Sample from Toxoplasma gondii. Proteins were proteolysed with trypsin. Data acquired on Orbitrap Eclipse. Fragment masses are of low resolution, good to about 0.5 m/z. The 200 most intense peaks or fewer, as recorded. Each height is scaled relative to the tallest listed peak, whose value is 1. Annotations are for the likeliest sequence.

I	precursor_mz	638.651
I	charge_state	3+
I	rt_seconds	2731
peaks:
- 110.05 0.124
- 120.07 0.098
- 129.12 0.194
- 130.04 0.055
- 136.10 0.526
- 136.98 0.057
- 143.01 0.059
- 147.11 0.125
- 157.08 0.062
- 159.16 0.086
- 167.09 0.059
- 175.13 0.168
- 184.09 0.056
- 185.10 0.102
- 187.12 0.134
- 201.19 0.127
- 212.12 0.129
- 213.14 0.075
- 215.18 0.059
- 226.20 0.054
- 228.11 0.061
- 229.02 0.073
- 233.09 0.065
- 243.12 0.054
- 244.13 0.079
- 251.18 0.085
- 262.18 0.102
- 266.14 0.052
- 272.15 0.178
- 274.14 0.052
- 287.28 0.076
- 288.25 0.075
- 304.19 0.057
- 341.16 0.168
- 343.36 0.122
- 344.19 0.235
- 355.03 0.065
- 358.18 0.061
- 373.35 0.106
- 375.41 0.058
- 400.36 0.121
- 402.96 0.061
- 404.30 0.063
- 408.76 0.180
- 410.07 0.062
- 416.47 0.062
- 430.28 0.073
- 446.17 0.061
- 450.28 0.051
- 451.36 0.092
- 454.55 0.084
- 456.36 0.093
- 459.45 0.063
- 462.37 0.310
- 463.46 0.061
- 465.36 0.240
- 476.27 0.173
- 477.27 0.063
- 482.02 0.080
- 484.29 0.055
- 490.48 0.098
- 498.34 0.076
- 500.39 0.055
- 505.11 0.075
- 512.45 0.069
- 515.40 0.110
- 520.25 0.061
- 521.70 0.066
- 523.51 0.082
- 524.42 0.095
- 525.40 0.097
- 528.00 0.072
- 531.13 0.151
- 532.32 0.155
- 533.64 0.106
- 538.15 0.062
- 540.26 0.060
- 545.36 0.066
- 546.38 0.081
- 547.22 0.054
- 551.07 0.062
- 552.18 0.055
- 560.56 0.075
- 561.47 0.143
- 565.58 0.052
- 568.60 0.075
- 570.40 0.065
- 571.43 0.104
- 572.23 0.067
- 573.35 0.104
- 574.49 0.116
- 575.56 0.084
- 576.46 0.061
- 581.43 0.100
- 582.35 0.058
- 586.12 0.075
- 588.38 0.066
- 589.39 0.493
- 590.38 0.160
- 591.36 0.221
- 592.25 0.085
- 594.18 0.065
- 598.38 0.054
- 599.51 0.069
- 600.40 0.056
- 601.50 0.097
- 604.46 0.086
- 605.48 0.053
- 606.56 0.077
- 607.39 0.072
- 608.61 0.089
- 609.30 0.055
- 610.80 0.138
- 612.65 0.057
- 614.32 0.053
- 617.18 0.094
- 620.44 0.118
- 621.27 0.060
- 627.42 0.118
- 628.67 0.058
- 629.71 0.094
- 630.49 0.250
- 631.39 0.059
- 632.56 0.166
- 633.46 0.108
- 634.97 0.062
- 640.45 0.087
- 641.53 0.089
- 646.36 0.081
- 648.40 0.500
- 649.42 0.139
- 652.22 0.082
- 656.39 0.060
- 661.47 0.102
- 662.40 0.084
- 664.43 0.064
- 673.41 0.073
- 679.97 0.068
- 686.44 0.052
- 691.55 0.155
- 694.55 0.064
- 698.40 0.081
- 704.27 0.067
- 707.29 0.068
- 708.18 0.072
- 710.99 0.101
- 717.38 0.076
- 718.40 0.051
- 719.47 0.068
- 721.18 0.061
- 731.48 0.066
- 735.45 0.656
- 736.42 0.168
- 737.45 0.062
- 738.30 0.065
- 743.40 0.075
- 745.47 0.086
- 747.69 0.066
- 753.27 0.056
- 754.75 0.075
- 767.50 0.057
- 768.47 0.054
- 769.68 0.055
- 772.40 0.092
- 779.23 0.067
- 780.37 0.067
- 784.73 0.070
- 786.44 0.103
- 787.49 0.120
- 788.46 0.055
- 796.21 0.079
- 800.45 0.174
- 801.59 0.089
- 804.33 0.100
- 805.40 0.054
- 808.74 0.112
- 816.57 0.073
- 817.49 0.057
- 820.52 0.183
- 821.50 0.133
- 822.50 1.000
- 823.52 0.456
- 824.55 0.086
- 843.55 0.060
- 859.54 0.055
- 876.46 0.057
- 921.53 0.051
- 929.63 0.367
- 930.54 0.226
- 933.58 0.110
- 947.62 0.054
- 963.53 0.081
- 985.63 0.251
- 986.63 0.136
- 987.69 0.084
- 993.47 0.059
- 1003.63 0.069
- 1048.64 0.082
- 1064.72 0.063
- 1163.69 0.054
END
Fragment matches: 175.13 y1, 262.18 y2, 462.37 y4, 591.36 y5, 648.40 y6, 735.45 y7, 822.50 y8, 476.27 b5, 589.39 b6, 686.44 b7, 800.45 b8, 465.36 b9^2, 573.35 y5-H2O, 571.43 b6-H2O, 110.05 immonium H, 136.10 immonium Y, 463.46 y4+i, 477.27 b5+i, 592.25 y5+i, 649.42 y6+i, 736.42 y7+i, 801.59 b8+i, 823.52 y8+i
Candidate peptides:
* GPLHALPNEYSSGESLSR 99%
Modified residues: none
Elemental formula: C82H128N24O29
Calculated mass: 1912.9279 Da
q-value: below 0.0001